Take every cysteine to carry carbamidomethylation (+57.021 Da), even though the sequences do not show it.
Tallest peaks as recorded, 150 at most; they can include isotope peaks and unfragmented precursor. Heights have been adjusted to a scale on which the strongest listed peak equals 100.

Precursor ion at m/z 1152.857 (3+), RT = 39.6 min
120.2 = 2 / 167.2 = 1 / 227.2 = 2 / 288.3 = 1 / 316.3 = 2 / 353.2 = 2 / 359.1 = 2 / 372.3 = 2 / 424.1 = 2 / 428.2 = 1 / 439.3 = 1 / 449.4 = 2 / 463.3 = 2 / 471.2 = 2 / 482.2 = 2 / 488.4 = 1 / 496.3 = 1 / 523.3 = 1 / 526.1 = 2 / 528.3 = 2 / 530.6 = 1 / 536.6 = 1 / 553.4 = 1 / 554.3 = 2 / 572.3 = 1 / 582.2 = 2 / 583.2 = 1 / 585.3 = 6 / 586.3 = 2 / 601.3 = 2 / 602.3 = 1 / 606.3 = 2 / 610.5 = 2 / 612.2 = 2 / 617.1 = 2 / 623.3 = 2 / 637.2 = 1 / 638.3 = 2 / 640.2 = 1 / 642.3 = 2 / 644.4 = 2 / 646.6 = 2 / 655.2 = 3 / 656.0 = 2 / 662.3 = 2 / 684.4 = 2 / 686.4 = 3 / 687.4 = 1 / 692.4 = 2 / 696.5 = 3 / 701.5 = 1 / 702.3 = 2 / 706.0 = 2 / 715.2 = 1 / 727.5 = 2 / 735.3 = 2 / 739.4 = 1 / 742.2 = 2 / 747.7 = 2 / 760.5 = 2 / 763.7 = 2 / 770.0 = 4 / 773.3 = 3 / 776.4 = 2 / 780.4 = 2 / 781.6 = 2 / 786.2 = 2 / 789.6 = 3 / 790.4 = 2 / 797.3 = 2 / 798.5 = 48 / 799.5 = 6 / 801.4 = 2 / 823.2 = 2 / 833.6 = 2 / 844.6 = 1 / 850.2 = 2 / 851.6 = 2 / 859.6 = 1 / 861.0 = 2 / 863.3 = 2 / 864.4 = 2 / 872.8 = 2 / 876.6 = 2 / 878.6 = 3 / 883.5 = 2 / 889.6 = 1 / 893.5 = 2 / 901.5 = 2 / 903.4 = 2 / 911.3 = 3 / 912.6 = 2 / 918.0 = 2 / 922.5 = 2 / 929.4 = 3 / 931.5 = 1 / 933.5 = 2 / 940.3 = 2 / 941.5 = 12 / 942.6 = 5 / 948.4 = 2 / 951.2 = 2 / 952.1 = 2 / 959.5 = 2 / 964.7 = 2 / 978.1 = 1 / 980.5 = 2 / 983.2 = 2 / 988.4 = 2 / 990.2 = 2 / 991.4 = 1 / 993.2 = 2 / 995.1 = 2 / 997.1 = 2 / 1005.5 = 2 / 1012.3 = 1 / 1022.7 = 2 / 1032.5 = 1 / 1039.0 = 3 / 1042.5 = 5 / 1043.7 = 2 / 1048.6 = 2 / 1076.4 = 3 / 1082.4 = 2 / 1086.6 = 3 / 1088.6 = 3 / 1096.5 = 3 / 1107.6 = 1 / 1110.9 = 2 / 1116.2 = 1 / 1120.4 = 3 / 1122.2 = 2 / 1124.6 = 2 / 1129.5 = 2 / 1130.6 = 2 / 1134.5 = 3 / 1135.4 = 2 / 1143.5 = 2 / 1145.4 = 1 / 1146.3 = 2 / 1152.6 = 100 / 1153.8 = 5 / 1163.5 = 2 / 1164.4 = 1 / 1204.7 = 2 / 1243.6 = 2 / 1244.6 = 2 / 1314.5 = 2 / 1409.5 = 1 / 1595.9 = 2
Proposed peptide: SLSCSHEQFSFVEYCPPSANSTPASTPELAR
How sure: 99%
Runners-up: none in contention
Calculated mass: 3455.5398 Da
Intensity explained: 25%
Backbone bonds with an ion: 13 of 30
Residues whose order the peaks leave open: S1-Q8, F11-V12, Y14-C15, P16-A19, P23-S25, P27-E28, L29-R31
Assignments:
120.2,F immonium
359.1,y3+
585.3,y5+
586.3,y5+ iso1
686.4,y6+
687.4,y6+ iso1
770.0,b13++
798.5,y16++
911.3,b8-H2O+
929.4,b8+
941.5,y9+
942.6,y9+ iso1
1042.5,y10+
1043.7,y10+ iso1
1076.4,b9+
1129.5,y11+
1145.4,b10-H2O+
1163.5,b10+
1164.4,b10+ iso1
1243.6,y12+
1244.6,y12+ iso1
1409.5,b12+

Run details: Sample conditions: run type: standard; material: synthetic tryptic peptide pool. Instrument: Orbitrap Fusion ETD, HCD. The fragment scans are low resolution (about ±0.5 m/z). Source: synthetic peptides.